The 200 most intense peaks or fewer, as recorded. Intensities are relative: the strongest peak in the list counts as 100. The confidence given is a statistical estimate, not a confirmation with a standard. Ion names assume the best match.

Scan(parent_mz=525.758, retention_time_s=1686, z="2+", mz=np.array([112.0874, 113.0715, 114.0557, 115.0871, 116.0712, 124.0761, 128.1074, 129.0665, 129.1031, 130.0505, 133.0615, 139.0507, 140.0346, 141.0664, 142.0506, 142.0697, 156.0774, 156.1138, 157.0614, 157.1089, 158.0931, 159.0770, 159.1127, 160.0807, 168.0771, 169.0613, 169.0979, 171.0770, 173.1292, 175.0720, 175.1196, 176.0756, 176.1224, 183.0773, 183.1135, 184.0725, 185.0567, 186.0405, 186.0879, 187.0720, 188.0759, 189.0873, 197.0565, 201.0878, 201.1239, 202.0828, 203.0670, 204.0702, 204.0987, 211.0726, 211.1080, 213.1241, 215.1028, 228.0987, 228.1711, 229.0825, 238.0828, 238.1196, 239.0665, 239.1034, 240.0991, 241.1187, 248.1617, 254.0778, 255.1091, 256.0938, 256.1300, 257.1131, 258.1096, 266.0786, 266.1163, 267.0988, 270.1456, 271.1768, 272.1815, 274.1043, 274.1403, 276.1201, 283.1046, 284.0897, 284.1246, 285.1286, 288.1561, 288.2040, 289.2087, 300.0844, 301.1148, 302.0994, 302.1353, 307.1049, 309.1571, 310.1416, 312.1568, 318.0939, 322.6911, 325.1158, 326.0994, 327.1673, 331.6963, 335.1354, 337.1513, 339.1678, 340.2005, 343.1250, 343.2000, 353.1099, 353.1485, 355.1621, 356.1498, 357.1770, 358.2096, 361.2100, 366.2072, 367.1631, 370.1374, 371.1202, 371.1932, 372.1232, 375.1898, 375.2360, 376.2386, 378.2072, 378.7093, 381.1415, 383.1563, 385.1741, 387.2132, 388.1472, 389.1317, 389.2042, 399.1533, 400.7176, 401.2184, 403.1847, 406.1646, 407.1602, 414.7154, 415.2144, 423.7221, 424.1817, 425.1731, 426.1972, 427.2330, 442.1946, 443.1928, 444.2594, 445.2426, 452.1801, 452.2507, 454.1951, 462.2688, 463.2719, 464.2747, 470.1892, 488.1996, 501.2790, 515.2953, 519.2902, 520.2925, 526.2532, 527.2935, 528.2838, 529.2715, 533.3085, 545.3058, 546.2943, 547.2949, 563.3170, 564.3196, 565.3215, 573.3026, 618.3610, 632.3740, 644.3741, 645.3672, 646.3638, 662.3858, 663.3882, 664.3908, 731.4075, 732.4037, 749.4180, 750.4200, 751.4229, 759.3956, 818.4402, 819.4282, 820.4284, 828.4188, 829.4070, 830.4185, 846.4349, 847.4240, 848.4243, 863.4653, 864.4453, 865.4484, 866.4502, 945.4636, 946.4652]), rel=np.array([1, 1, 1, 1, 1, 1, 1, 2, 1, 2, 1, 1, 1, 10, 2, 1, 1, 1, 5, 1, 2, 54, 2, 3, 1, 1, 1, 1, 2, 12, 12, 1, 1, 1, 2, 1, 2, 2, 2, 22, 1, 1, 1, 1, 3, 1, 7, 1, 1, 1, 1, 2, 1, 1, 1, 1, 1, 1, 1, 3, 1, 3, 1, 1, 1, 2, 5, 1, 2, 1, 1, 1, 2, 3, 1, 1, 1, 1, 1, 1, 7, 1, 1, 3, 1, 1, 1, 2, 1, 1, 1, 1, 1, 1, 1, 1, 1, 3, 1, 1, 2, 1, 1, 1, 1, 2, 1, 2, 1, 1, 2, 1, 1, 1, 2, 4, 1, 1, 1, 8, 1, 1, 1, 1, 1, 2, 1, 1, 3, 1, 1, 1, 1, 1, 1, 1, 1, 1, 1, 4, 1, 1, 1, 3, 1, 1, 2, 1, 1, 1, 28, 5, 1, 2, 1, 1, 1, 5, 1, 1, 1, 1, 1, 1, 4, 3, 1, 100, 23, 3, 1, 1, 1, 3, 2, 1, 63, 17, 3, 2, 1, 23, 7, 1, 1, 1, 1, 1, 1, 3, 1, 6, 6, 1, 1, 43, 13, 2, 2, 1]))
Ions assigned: 175.1196: y1; 288.2040: y2; 375.2360: y3; 462.2688: y4; 563.3170: y5; 662.3858: y6; 331.6963: y6²⁺; 749.4180: y7; 864.4453: y8; 187.0720: b2; 302.0994: b3; 389.1317: b4; 488.1996: b5; 157.1089: y1-H2O; 158.0931: y1-NH3; 271.1768: y2-NH3; 358.2096: y3-NH3; 444.2594: y4-H2O; 445.2426: y4-NH3; 545.3058: y5-H2O; 546.2943: y5-NH3; 644.3741: y6-H2O; 322.6911: y6-H2O²⁺; 731.4075: y7-H2O; 366.2072: y7-H2O²⁺; 846.4349: y8-H2O; 847.4240: y8-NH3; 423.7221: y8-H2O²⁺; 169.0613: b2-H2O; 284.0897: b3-H2O; 371.1202: b4-H2O; 470.1892: b5-H2O; 159.0770: a2; 274.1043: a3; 157.0614: int SS-H2O; 171.0770: int TS-H2O; 173.1292: int VT-CO; 175.0720: int SS; 183.1135: int VT-H2O; 185.0567: int N[+0.9840]S-H2O; 189.0873: int TS; 201.1239: int VT; 203.0670: int N[+0.9840]S; 258.1096: int TSS-H2O; 270.1456: int SVT-H2O; 276.1201: int TSS; 284.1246: int N[+0.9840]SV-H2O; 288.1561: int SVT; 302.1353: int N[+0.9840]SV; 375.1898: int SVTS; 389.2042: int TSSL; 403.1847: int N[+0.9840]SVT; 112.0874: Imm-R-NH3; 160.0807: a2+i; 176.0756: int SS+i; 176.1224: y1+i; 188.0759: b2+i; 204.0702: int N[+0.9840]S+i; 272.1815: y2-NH3+i; 285.1286: int N[+0.9840]SV-H2O+i; 289.2087: y2+i; 372.1232: b4-H2O+i; 376.2386: y3+i; 463.2719: y4+i; 464.2747: y4+2i; 547.2949: y5-NH3+i; 564.3196: y5+i; 565.3215: y5+2i; 663.3882: y6+i; 664.3908: y6+2i; 750.4200: y7+i; 751.4229: y7+2i; 848.4243: y8-NH3+i; 865.4484: y8+i; 866.4502: y8+2i
Suggested sequence: DAN[+0.9840]SVTSSLR [99%]
Modified residues: deamidation on N3 | Chemical formula: C41H71N13O19 | Calculated monoisotopic mass: 1049.4989 Da | Share of listed intensity explained: 79% | Bonds covered: 8 of 9 | Protein: eIF5-mimic protein 1 (BZW2, Q9Y6E2) | Residues: 199-208 | Taxon: Homo sapiens | Stretches of unproven order: D1-A2

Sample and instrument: Source organism: Homo sapiens. Cleaved with trypsin. Frag. method: HCD.